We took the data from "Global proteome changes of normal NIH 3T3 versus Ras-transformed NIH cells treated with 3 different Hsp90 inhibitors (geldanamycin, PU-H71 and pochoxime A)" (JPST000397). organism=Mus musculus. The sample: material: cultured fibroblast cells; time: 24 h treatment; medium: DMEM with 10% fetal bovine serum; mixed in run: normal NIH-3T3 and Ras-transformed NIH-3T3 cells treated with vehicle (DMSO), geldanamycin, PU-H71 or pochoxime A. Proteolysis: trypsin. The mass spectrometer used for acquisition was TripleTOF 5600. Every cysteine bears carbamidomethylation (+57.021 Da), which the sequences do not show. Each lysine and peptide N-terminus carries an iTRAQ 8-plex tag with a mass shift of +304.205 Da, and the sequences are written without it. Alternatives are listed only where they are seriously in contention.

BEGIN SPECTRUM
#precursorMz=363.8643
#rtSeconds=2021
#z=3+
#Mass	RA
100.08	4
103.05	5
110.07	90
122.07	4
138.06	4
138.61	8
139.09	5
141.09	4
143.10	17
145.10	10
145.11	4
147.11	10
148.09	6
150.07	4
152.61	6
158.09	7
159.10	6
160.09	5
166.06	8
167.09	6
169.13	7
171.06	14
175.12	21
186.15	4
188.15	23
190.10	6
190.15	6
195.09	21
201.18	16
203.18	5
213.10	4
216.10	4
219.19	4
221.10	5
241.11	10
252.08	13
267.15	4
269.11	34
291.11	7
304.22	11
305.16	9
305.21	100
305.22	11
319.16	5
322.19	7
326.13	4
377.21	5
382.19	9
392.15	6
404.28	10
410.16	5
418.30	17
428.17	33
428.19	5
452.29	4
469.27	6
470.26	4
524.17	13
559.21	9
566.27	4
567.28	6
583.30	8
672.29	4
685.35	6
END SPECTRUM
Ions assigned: -
Peptide: no peptide assigned
Measured neutral mass: 1088.571 Da